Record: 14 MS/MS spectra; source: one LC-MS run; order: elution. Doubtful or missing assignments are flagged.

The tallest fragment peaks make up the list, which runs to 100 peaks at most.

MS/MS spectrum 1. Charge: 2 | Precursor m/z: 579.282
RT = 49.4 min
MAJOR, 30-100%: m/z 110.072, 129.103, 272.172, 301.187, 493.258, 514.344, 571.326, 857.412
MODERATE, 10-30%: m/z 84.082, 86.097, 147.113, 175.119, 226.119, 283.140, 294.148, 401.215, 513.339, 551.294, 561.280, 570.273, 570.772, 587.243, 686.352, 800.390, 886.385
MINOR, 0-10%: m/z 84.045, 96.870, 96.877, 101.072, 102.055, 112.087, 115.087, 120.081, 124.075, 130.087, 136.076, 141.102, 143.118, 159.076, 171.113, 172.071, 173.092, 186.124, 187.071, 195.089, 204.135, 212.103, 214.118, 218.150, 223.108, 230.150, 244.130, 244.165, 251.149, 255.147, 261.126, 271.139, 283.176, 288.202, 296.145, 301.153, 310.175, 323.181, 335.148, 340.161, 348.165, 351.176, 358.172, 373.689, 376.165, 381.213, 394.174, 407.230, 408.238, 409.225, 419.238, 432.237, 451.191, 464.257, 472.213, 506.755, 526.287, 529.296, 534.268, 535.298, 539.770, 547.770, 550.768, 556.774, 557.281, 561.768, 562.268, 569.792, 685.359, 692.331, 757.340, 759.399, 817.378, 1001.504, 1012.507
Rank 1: GDKGNN[+0.9840]GLPER (confidence 0.90); GDKGNN[+0.9840]GLEPR (confidence 0.10)
The peaks leave doubt about the order of one residue pair.
Fragment matches for the leading candidate: [(84.045, "imm(E-H2O)"), (84.082, "imm(K-NH3)"), (86.097, "imm(L/I)"), (102.055, "imm(E)"), (112.087, "imm(R-NH3)"), (175.119, "y1"), (283.140, "b3-H2O"), (301.153, "b3"), (340.161, "b4-H2O"), (358.172, "b4"), (401.215, "y3"), (472.213, "b5"), (493.258, "y9++"), (550.768, "y10++"), (570.273, "prec-H2O++"), (570.772, "prec-NH3++"), (571.326, "y5"), (587.243, "b6"), (686.352, "y6"), (757.340, "b8"), (800.390, "y7"), (857.412, "y8")]

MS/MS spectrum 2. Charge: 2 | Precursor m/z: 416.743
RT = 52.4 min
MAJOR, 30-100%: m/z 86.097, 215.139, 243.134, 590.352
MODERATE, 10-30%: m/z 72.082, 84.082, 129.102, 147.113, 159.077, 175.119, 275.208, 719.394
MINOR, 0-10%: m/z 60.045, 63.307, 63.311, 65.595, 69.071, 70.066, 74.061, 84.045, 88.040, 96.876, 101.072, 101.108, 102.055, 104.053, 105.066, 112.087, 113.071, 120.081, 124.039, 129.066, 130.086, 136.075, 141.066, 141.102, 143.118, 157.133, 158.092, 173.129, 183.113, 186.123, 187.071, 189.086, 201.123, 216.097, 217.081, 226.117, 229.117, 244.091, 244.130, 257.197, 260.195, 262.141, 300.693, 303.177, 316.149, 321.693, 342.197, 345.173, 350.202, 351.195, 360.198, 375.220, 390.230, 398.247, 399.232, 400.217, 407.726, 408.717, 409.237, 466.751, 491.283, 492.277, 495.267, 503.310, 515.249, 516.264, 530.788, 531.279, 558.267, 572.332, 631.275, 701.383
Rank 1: IEVTDKK (confidence 0.99)
Fragment matches: [(72.082, "imm(V)"), (74.061, "imm(T)"), (84.045, "imm(E-H2O)"), (84.082, "imm(K-NH3)"), (86.097, "imm(L/I)"), (88.040, "imm(D)"), (101.108, "imm(K)"), (102.055, "imm(E)"), (129.102, "y1-H2O"), (130.086, "y1-NH3"), (147.113, "y1"), (173.129, "VT-CO internal"), (183.113, "VT-H2O internal"), (189.086, "TD-CO internal"), (201.123, "VT internal"), (215.139, "a2"), (217.081, "TD internal"), (229.117, "EV internal"), (243.134, "b2"), (244.130, "DK internal"), (257.197, "y2-H2O"), (275.208, "y2"), (316.149, "VTD internal"), (351.195, "y6-H2O++"), (360.198, "y6++"), (491.283, "y4"), (590.352, "y5"), (701.383, "y6-H2O"), (719.394, "y6")]

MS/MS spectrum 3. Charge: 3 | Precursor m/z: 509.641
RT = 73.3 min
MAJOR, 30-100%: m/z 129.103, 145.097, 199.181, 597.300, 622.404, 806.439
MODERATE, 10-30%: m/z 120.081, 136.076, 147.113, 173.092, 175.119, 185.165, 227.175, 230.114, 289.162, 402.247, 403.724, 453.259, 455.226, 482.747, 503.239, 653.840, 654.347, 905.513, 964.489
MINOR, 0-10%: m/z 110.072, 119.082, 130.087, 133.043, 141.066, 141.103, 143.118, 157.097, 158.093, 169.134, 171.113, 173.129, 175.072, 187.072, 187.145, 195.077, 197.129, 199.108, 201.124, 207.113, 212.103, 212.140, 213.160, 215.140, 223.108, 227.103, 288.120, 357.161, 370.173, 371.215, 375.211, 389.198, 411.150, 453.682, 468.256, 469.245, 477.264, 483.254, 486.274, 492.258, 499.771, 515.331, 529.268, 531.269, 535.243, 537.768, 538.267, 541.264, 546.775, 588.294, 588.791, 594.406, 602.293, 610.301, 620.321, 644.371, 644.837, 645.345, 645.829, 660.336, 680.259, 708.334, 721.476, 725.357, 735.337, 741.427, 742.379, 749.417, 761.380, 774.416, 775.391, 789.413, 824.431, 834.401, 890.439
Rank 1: RPLAAIVGGSK[+57.0215]VSSK (confidence 0.25)
Fragment matches: [(129.103, "y1-H2O"), (130.087, "y1-NH3"), (147.113, "y1"), (175.119, "b3-H2O++"), (375.211, "y7++"), (403.724, "y8++"), (453.259, "y9++"), (594.406, "a6"), (622.404, "b6"), (721.476, "b7"), (749.417, "y7"), (789.413, "y8-NH3"), (806.439, "y8"), (905.513, "y9")]

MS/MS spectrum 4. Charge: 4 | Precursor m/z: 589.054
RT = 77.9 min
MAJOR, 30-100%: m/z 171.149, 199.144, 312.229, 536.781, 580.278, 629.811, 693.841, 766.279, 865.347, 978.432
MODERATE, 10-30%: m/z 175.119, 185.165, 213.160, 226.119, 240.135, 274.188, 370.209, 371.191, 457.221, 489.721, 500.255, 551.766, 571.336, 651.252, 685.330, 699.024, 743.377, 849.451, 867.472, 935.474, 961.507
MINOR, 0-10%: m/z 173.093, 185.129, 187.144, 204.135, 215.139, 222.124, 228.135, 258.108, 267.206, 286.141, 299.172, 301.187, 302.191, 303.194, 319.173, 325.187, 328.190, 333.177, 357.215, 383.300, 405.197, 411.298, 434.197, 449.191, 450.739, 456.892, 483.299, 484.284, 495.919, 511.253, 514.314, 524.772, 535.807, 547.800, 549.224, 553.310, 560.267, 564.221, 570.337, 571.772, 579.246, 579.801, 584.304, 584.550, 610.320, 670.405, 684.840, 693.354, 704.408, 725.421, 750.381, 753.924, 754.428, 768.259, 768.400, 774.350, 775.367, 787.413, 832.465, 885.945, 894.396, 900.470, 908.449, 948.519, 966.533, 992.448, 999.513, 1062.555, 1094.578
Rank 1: EKPQVGEVVQVGPGKRN[+0.9840]DDGSR via the M+1 peak (confidence 0.65)
Fragment matches: [(175.119, "y1"), (240.135, "b2-H2O"), (286.141, "VGE internal"), (319.173, "y3"), (325.187, "PQV internal"), (328.190, "EVV internal"), (434.197, "y4"), (495.919, "y14+++"), (500.255, "y19++++"), (511.253, "PQVGE internal"), (547.800, "b10++"), (549.224, "y5"), (551.766, "y10++"), (571.772, "y11-NH3++"), (580.278, "y11++"), (584.304, "prec-H2O++++"), (584.550, "prec-NH3++++"), (610.320, "PQVGEV internal"), (629.811, "y12++"), (684.840, "y13-H2O++"), (685.330, "y13-NH3++"), (693.841, "y13++"), (699.024, "y20+++"), (743.377, "y14++"), (750.381, "b7-H2O"), (768.400, "b7"), (849.451, "b8-H2O"), (867.472, "b8"), (885.945, "y17++"), (935.474, "y18++"), (948.519, "b9-H2O"), (966.533, "b9"), (999.513, "y19++"), (1094.578, "b10")]

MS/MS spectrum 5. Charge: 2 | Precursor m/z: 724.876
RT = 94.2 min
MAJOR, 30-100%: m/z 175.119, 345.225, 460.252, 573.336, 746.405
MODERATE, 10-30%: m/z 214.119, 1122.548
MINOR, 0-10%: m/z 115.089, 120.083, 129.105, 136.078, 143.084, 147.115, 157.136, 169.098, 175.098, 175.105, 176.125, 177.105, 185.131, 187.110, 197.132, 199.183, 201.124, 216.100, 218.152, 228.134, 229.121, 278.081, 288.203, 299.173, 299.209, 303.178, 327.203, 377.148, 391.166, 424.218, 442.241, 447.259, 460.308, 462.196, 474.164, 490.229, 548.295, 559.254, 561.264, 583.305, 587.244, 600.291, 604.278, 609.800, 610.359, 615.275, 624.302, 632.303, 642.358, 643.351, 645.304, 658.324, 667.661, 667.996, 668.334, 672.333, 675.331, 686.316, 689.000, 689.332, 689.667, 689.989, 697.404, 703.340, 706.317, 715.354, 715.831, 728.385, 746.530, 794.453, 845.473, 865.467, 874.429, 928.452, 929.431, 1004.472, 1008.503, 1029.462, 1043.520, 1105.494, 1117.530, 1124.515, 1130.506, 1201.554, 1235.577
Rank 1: AAALNM[+31.9898]VPTTTGAAK (confidence 0.90)
Fragment matches: [(143.084, "b2"), (147.115, "y1"), (201.124, "y2-NH3"), (214.119, "b3"), (218.152, "y2"), (299.173, "ALN internal"), (299.209, "a4"), (327.203, "b4"), (377.148, "NM[+31.9898]V internal"), (391.166, "LNM[+31.9898] internal"), (424.218, "b5-NH3"), (447.259, "y5"), (587.244, "b6-NH3"), (604.278, "b6"), (609.800, "y12-NH3++"), (686.316, "b7-NH3"), (703.340, "b7"), (746.405, "y8"), (845.473, "y9"), (1008.503, "y10"), (1122.548, "y11")]

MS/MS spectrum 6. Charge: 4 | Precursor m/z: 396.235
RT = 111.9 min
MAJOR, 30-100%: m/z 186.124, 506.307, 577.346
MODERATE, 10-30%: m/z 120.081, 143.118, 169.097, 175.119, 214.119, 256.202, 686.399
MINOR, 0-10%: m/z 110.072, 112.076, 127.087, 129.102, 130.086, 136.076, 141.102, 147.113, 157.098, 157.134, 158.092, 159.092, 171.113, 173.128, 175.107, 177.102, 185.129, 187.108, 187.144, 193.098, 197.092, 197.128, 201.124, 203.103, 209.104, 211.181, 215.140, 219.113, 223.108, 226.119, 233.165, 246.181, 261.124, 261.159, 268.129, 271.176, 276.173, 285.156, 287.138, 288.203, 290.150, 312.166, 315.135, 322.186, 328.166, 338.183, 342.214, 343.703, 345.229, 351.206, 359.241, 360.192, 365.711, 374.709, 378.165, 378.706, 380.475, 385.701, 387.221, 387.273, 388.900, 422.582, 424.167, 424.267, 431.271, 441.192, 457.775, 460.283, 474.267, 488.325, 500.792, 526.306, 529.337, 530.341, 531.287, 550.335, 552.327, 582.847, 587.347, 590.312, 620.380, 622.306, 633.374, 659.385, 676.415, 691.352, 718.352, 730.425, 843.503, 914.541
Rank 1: TTLTLHAIAEVQKR via the M+1 peak (confidence 0.90)
Fragment matches: [(110.072, "imm(H)"), (158.092, "y1-NH3"), (175.107, "a2"), (175.119, "y1"), (203.103, "b2"), (351.206, "y9+++"), (365.711, "y6++"), (388.900, "y10+++"), (422.582, "y11+++"), (431.271, "y3"), (457.775, "y8++"), (460.283, "y12+++"), (526.306, "y9++"), (530.341, "y4"), (582.847, "y10++"), (633.374, "y11++"), (659.385, "y5"), (730.425, "y6"), (843.503, "y7"), (914.541, "y8")]

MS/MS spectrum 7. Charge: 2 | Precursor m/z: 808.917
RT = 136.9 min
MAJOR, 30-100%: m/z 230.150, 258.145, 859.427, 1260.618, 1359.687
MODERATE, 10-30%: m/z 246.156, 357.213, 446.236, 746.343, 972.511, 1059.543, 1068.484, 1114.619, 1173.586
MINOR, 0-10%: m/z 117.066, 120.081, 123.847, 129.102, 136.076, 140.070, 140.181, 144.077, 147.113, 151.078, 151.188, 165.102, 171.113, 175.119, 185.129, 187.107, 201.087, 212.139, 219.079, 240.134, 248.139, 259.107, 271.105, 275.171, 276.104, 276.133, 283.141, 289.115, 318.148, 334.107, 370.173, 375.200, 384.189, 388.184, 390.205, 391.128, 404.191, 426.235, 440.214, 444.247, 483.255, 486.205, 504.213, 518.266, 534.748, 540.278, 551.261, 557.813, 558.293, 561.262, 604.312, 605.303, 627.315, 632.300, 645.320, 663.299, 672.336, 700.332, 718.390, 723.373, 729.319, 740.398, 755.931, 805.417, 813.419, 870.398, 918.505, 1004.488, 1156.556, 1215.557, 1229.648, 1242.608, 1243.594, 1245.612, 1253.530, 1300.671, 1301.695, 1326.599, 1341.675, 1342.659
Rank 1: [+57.0215]-SIVSNSIINADAEAR (confidence 0.65)
Fragment matches: [(117.066, "a1"), (175.119, "y1"), (187.107, "VS internal"), (201.087, "AE internal"), (230.150, "a2"), (240.134, "b2-H2O"), (246.156, "y2"), (258.145, "b2"), (271.105, "SNS-H2O internal"), (289.115, "SNS internal"), (357.213, "b3"), (375.200, "y3"), (388.184, "VSNS internal"), (426.235, "b4-H2O"), (444.247, "b4"), (446.236, "y4"), (540.278, "b5-H2O"), (558.293, "b5"), (561.262, "y5"), (627.315, "b6-H2O"), (632.300, "y6"), (645.320, "b6"), (729.319, "y7-NH3"), (740.398, "b7-H2O"), (746.343, "y7"), (859.427, "y8"), (972.511, "y9"), (1059.543, "y10"), (1156.556, "y11-NH3"), (1173.586, "y11"), (1243.594, "y12-NH3"), (1260.618, "y12"), (1341.675, "y13-H2O"), (1342.659, "y13-NH3"), (1359.687, "y13")]

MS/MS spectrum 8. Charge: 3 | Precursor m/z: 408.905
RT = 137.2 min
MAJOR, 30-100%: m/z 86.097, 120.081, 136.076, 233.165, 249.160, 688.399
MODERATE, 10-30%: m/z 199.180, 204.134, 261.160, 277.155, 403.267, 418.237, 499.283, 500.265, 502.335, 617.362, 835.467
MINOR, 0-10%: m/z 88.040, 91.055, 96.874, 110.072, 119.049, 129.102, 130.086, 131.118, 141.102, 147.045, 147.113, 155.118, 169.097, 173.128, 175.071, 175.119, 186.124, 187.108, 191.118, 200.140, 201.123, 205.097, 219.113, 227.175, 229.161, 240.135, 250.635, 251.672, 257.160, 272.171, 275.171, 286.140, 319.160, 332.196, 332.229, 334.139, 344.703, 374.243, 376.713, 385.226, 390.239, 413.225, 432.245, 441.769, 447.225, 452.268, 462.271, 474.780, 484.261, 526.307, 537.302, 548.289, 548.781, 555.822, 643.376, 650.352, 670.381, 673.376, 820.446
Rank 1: YLLFADVAK[+57.0215]K (confidence 0.60); YLLFADVAKK[+57.0215] (confidence 0.15)
Too few site-determining ions to place the modification firmly.
Fragment matches for the leading candidate: [(86.097, "imm(L/I)"), (88.040, "imm(D)"), (120.081, "imm(F)"), (129.102, "y1-H2O"), (130.086, "y1-NH3"), (136.076, "imm(Y)"), (147.113, "y1"), (191.118, "FA-CO internal"), (199.180, "LL-CO internal"), (219.113, "FA internal"), (227.175, "LL internal"), (233.165, "LF-CO internal"), (249.160, "a2"), (251.672, "y4++"), (257.160, "AK[+57.0215] internal"), (261.160, "LF internal"), (277.155, "b2"), (286.140, "ADV internal"), (332.196, "LFA internal"), (332.229, "y2"), (334.139, "FAD internal"), (344.703, "y6++"), (374.243, "LLF internal"), (390.239, "b3"), (403.267, "y3"), (418.237, "y7++"), (447.225, "LFAD internal"), (474.780, "y8++"), (502.335, "y4"), (537.302, "b4"), (617.362, "y5"), (688.399, "y6"), (835.467, "y7")]

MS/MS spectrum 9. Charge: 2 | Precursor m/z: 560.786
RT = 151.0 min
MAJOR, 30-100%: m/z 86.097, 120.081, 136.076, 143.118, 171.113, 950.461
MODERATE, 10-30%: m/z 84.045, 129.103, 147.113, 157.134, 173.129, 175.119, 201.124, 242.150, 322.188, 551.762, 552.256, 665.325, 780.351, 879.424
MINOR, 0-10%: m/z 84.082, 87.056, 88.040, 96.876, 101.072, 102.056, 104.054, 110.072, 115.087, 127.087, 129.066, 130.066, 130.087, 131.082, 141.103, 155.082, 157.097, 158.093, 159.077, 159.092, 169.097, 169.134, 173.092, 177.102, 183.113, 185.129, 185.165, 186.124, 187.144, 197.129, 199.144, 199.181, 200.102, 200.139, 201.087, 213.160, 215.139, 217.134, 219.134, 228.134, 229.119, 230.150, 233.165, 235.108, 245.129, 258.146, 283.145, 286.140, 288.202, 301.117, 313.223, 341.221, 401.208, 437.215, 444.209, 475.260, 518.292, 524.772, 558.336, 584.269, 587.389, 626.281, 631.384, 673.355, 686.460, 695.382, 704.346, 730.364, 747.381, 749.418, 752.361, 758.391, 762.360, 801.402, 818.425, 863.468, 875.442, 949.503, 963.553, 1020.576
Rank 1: AVAVDLN[+0.9840]DFR (confidence 0.98)
Fragment matches: [(86.097, "imm(L/I)"), (88.040, "imm(D)"), (120.081, "imm(F)"), (143.118, "a2"), (158.093, "y1-NH3"), (171.113, "b2"), (175.119, "y1"), (201.124, "DL-CO internal"), (229.119, "DL internal"), (242.150, "b3"), (286.140, "AVD internal"), (313.223, "a4"), (322.188, "y2"), (341.221, "b4"), (437.215, "y3"), (665.325, "y5"), (780.351, "y6"), (879.424, "y7"), (950.461, "y8")]

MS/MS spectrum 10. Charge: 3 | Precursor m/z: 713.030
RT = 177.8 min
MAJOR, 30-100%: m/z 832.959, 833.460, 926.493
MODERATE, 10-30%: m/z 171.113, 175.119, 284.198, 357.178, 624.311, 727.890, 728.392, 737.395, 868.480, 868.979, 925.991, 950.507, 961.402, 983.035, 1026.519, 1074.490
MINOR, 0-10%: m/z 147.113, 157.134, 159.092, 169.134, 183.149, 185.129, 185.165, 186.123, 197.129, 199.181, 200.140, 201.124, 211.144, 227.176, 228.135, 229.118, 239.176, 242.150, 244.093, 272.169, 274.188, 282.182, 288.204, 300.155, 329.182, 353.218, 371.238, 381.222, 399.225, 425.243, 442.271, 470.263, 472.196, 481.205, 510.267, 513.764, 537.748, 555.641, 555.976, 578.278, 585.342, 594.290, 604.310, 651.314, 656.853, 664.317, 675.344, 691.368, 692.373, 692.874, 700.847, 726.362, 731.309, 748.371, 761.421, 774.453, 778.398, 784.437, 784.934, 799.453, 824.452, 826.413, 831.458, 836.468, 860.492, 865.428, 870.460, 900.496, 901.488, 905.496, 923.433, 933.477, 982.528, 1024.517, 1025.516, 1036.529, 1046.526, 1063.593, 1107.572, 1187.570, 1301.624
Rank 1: TRPC[+57.0215]SETELLNVINATYR (confidence 0.99)
Fragment matches: [(175.119, "y1"), (470.263, "ELLN internal"), (472.196, "b8-H2O++"), (481.205, "b8++"), (510.267, "y4"), (537.748, "b9++"), (594.290, "b10++"), (624.311, "y5"), (651.314, "b11++"), (700.847, "b12++"), (731.309, "b6"), (737.395, "y6"), (836.468, "y7"), (933.477, "y8-NH3"), (950.507, "y8"), (961.402, "b8"), (1063.593, "y9"), (1074.490, "b9"), (1187.570, "b10"), (1301.624, "b11")]

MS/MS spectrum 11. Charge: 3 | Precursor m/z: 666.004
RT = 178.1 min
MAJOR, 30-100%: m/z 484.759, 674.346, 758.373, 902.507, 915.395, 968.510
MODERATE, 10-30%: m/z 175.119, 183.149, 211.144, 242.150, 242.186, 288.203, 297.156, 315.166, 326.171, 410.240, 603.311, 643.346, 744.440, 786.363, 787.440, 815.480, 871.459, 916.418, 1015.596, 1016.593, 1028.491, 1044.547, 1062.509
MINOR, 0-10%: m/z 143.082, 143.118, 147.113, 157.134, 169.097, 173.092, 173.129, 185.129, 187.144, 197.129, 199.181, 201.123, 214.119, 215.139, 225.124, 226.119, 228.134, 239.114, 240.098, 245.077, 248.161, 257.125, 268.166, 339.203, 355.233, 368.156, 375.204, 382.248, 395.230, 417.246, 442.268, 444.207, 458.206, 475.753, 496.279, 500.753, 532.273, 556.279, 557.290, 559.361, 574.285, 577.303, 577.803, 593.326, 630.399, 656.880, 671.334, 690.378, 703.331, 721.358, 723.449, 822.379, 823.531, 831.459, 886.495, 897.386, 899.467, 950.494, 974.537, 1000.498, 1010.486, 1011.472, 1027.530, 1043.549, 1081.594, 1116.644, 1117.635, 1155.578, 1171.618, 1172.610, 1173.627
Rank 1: LKAEN[+0.9840]NDELPLDFTFTK (confidence 0.85); LKAENN[+0.9840]DELPLDFTFTK (confidence 0.15)
Too few site-determining ions to place the modification firmly.
Fragment matches for the leading candidate: [(147.113, "y1"), (242.186, "b2"), (248.161, "y2"), (326.171, "PLD internal"), (395.230, "y3"), (442.268, "b4"), (444.207, "KAEN[+0.9840] internal"), (458.206, "b8++"), (475.753, "y8-H2O++"), (484.759, "y8++"), (496.279, "y4"), (557.290, "b5"), (574.285, "PLDFT internal"), (643.346, "y5"), (671.334, "b6"), (721.358, "PLDFTF internal"), (758.373, "y6"), (786.363, "b7"), (871.459, "y7"), (950.494, "y8-H2O"), (968.510, "y8"), (1000.498, "a9"), (1010.486, "b9-H2O"), (1011.472, "b9-NH3"), (1028.491, "b9"), (1081.594, "y9")]

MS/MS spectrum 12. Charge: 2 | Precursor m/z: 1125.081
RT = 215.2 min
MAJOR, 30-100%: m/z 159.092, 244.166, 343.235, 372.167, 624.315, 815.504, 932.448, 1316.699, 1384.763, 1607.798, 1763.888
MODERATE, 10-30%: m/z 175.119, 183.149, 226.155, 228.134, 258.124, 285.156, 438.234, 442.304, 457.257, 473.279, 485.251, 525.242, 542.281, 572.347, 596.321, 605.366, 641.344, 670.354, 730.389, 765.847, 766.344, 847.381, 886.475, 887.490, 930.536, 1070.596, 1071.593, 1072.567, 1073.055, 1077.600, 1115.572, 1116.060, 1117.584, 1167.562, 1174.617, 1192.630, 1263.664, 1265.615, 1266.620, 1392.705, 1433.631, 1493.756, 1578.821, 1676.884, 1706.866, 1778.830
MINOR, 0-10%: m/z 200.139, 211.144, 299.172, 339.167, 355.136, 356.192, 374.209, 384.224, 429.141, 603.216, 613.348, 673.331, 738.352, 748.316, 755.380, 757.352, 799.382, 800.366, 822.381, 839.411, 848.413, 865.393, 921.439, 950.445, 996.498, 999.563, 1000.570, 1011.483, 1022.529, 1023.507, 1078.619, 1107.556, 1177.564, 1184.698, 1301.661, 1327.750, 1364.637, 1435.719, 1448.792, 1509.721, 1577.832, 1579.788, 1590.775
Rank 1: WANLGVNTEADFDPLYVVPK via the M+1 peak (confidence 0.90)
Fragment matches: [(159.092, "imm(W)"), (183.149, "PL-CO internal"), (200.139, "NL-CO internal"), (211.144, "PL internal"), (226.155, "y2-H2O"), (228.134, "NL internal"), (244.166, "y2"), (258.124, "b2"), (285.156, "NLG internal"), (299.172, "ANL internal"), (343.235, "y3"), (356.192, "ANLG internal"), (372.167, "b3"), (374.209, "PLY internal"), (384.224, "NLGV internal"), (442.304, "y4"), (457.257, "a4"), (473.279, "PLYV internal"), (485.251, "b4"), (525.242, "b5-NH3"), (572.347, "PLYVV internal"), (605.366, "y5"), (613.348, "a6"), (624.315, "b6-NH3"), (641.344, "b6"), (738.352, "b7-NH3"), (755.380, "b7"), (815.504, "y7"), (839.411, "b8-NH3"), (930.536, "y8"), (1022.529, "y19-H2O++"), (1077.600, "y9"), (1115.572, "prec-H2O++"), (1116.060, "prec-NH3++"), (1174.617, "y10-H2O"), (1192.630, "y10"), (1263.664, "y11"), (1392.705, "y12"), (1433.631, "b13"), (1493.756, "y13"), (1590.775, "y14-NH3"), (1607.798, "y14"), (1706.866, "y15"), (1763.888, "y16")]

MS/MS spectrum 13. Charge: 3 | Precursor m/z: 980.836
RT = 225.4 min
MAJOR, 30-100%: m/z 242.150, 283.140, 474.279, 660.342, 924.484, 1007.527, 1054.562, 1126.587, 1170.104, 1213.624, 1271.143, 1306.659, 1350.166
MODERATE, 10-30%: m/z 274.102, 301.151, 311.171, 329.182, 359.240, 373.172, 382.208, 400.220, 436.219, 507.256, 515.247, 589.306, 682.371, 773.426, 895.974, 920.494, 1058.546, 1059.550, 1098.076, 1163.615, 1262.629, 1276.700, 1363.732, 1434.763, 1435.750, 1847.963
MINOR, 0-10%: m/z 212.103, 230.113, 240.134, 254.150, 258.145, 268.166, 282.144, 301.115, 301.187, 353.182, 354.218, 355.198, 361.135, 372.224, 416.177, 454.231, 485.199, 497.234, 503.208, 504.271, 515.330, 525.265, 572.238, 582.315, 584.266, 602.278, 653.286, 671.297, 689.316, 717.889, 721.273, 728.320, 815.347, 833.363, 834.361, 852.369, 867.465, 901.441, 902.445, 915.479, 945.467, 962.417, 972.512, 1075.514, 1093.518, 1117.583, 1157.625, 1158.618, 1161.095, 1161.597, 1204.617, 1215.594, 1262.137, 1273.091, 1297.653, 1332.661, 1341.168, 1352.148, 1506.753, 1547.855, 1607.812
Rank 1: AAVSADSSGSFIGGGELASLK[+27.9949]SFIADGNKR (confidence 0.90)
Fragment matches: [(240.134, "AVS-H2O internal"), (242.150, "b3"), (258.145, "AVS internal"), (274.102, "SAD internal"), (301.115, "GGGE internal"), (301.187, "a4"), (311.171, "b4-H2O"), (329.182, "b4"), (361.135, "SADS internal"), (372.224, "a5"), (373.172, "VSAD internal"), (382.208, "b5-H2O"), (400.220, "b5"), (474.279, "y4"), (497.234, "b6-H2O"), (504.271, "y9++"), (515.247, "b6"), (582.315, "y10++"), (584.266, "b7-H2O"), (589.306, "y5"), (602.278, "b7"), (660.342, "y6"), (671.297, "b8-H2O"), (682.371, "y12++"), (689.316, "b8"), (717.889, "y13++"), (728.320, "b9-H2O"), (773.426, "y7"), (815.347, "b10-H2O"), (833.363, "b10"), (867.465, "y16++"), (895.974, "y17++"), (915.479, "y18-H2O++"), (920.494, "y8"), (924.484, "y18++"), (962.417, "b11-H2O"), (972.512, "y19-NH3++"), (1007.527, "y9"), (1054.562, "y20++"), (1075.514, "b12-H2O"), (1093.518, "b12"), (1098.076, "y21++"), (1117.583, "y22-H2O++"), (1126.587, "y22++"), (1161.095, "y23-H2O++"), (1161.597, "y23-NH3++"), (1163.615, "y10"), (1170.104, "y23++"), (1204.617, "y24-H2O++"), (1213.624, "y24++"), (1262.137, "y25-H2O++"), (1262.629, "y25-H2O++ isotope"), (1271.143, "y25++"), (1276.700, "y11"), (1297.653, "y26-H2O++"), (1306.659, "y26++"), (1341.168, "y27-H2O++"), (1350.166, "y27++"), (1363.732, "y12"), (1434.763, "y13"), (1547.855, "y14"), (1847.963, "y18")]

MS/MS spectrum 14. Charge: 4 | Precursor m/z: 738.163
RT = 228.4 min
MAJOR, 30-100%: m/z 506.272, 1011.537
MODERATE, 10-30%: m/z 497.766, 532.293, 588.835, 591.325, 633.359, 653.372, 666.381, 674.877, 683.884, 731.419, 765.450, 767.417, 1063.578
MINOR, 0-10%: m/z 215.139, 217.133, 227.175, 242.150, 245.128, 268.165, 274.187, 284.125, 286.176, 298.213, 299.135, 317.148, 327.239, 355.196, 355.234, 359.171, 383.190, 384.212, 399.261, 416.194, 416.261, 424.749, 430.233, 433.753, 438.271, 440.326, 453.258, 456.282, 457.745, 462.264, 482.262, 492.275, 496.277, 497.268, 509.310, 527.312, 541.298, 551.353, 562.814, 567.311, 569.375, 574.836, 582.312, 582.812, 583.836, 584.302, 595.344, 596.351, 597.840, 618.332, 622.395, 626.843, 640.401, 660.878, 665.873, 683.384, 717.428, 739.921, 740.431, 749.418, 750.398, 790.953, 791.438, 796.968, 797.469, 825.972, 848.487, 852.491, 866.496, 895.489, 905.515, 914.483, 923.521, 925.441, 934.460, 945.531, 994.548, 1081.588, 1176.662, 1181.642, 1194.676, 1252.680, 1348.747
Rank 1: no reliable match

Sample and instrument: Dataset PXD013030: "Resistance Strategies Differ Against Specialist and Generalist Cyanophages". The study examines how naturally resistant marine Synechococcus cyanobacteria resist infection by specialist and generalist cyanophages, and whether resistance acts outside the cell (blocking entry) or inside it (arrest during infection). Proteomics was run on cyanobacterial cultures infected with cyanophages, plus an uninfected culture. Recorded for this sample: organism: Synechococcus; treatment: cyanophage infection. The proteins were cleaved with trypsin. Peptides were fragmented with HCD and the spectra were recorded on Q Exactive.